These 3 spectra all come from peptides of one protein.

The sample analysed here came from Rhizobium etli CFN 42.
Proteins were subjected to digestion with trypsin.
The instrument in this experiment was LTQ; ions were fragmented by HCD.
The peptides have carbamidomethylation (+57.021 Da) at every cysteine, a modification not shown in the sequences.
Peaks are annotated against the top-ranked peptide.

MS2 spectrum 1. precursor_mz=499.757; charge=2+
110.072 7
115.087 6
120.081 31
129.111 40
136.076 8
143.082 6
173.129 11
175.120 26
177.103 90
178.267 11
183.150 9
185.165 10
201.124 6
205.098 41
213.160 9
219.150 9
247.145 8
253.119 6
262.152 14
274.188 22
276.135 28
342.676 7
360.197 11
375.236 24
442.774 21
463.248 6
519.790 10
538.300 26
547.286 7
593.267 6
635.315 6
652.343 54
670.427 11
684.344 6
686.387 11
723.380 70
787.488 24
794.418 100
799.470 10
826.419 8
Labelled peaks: y1 (175.120), y2 (262.152), y3 (375.236), y4 (538.300), y5 (652.343), y6 (723.380), y7 (794.418), b2 (205.098), b3 (276.135), y5-17 (635.315), a2 (177.103), AA-28 internal (115.087), AA internal (143.082), IS-28 internal (173.129), IS internal (201.124), Imm-F (120.081), Imm-Y (136.076)
Possible sequences: {"GFAANYISR": "99%"}

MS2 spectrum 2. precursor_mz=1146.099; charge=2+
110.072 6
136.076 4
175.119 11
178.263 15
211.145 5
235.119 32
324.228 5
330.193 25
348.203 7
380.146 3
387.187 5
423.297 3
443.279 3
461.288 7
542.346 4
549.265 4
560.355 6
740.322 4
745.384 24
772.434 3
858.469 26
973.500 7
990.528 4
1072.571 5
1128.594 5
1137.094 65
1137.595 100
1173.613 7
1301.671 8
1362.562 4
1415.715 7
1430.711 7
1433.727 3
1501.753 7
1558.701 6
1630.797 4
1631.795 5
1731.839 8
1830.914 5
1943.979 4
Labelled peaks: y1 (175.119), y5 (549.265), y7 (745.384), y8 (858.469), y9 (973.500), y10 (1072.571), y11 (1173.613), y12 (1301.671), y13 (1430.711), y14 (1501.753), y15 (1630.797), y16 (1731.839), y17 (1830.914), y18 (1943.979), b2 (235.119), b3 (348.203), b4 (461.288), b5 (560.355), b9 (990.528), b13 (1433.727), b3-18 (330.193), b4-18 (443.279), b5-18 (542.346), b7-18 (772.434), b13-18 (1415.715), precursor-18(2+) (1137.094), precursor-17(2+) (1137.595), PI internal (211.145), PII internal (324.228), PIIV internal (423.297), Imm-H (110.072), y15 M+1 (1631.795)
Possible sequences: {"HPIIVTEAEQTVDIPVASTDR": "99%"}

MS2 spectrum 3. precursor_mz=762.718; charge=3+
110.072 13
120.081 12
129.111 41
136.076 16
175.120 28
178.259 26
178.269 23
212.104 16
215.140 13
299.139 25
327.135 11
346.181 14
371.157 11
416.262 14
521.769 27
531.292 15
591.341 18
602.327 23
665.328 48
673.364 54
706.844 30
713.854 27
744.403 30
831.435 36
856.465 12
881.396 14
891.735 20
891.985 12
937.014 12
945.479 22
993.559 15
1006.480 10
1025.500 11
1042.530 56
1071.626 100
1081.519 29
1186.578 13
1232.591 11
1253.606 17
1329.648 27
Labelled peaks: y1 (175.120), y3 (416.262), y4 (531.292), y5 (602.327), y6 (673.364), y7 (744.403), y8 (831.435), y9 (945.479), y10 (1042.530), y10(2+) (521.769), y12 (1186.578), y14(2+) (706.844), y10-17 (1025.500), b9-18 (856.465), PN internal (212.104), SPEG internal (371.157), Imm-Y (136.076)
Possible sequences: {"ASGPVYVLSPEGSPNSAAADQLR": "99%"}

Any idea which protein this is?
Pilus assembly protein (cpaD, Q2KDQ6).

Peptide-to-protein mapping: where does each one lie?
HPIIVTEAEQTVDIPVASTDR (48-68), GFAANYISR (80-88), ASGPVYVLSPEGSPNSAAADQLR (89-111).

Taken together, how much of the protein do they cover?
They cover 53 of 233 residues (23%).